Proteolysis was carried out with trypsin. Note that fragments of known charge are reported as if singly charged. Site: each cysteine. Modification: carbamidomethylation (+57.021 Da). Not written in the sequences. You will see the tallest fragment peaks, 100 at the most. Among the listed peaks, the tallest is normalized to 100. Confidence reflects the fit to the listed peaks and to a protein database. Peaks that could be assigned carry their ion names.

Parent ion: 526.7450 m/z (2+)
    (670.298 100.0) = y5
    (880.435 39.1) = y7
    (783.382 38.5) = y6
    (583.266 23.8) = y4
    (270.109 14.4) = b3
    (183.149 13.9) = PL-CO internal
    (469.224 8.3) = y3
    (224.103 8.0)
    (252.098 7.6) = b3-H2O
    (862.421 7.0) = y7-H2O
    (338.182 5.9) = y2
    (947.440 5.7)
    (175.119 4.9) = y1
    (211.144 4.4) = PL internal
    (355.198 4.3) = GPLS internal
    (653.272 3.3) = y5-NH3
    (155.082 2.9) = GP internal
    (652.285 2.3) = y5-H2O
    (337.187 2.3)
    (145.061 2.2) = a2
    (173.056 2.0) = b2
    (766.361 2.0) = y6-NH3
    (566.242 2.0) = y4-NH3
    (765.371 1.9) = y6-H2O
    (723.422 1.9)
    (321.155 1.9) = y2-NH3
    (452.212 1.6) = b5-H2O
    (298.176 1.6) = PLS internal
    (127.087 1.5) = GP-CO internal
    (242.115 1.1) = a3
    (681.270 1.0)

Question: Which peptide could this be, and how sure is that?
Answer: {"DGPLSNMYR": "confident"}

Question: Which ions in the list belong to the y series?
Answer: y1, y2, y3, y4, y5, y6 and y7.